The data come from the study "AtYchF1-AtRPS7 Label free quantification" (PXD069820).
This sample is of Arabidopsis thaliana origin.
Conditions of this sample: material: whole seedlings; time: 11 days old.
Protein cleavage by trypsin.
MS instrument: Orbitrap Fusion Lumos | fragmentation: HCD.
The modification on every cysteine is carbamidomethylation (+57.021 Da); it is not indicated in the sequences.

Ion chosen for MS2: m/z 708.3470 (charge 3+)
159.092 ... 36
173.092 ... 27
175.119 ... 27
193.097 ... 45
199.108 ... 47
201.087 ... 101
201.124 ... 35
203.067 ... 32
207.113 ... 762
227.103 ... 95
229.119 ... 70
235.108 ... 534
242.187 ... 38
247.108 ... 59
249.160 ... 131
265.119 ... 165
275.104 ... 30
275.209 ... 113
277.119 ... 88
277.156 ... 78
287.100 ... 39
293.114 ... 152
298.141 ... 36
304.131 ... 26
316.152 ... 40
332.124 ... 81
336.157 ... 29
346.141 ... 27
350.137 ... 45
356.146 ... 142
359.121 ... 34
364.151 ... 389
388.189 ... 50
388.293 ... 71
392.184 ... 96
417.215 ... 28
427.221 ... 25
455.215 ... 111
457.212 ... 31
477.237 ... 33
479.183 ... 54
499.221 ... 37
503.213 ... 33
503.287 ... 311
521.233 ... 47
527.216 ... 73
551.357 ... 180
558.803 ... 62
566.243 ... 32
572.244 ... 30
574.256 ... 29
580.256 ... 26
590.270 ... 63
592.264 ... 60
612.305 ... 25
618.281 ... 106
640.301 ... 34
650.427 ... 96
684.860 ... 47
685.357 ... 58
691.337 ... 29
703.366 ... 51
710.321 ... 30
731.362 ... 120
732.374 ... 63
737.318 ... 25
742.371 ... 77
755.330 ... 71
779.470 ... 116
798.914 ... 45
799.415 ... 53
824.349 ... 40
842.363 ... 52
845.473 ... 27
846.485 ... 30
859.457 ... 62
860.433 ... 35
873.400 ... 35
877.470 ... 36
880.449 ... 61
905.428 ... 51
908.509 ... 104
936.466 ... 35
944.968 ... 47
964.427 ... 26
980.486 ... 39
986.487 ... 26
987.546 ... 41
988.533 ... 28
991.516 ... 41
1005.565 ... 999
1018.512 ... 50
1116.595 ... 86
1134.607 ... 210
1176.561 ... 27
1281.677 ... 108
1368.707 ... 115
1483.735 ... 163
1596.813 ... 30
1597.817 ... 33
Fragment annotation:
275.21: y2+
388.29: y3+
551.36: y4+
650.43: y5+
779.47: y6+
908.51: y7+
1005.57: y8+
503.29: y8++
1134.61: y9+
1281.68: y10+
1368.71: y11+
684.86: y11++
1483.74: y12+
742.37: y12++
1596.81: y13+
798.91: y13++
880.45: y14++
944.97: y15++
980.49: y16++
235.11: b2+
364.15: b3+
527.22: b4+
640.30: b5+
755.33: b6+
842.36: b7+
987.55: y8-H2O+
988.53: y8-NH3+
1116.60: y9-H2O+
558.80: y9-H2O++
346.14: b3-H2O+
737.32: b6-H2O+
824.35: b7-H2O+
207.11: a2+
336.16: a3+
499.22: a4+
612.31: a5+
173.09: int AE-CO
199.11: int EP-CO
201.09: int AE
201.12: int LD-CO
203.07: int DS
227.10: int EP
229.12: int LD
242.19: int LK
249.16: int YL-CO
265.12: int EY-CO
275.10: int EY-H2O
277.12: int FE
277.16: int YL
293.11: int EY
298.14: int LDS-H2O
316.15: int LDS
332.12: int DSF-H2O
350.14: int DSF
356.15: int EPE
392.18: int YLD
455.22: int PEEV
477.24: int AEYL
479.18: int DSFE
503.21: int FEPE
618.28: int PEEVY
731.36: int PEEVYL
685.36: y11++ isotope
799.42: y13++ isotope
1597.82: y13+ isotope
Top hit: YAEYLDSFEPEEVYLKK
Posterior probability: 0.99
PTMs: none
Elemental formula: C100H143N19O32
Monoisotopic mass: 2122.0147 Da
Mass error: +2.1 ppm
Intensity explained: 85%
Bond coverage: 15 of 16
Order taken from the database: none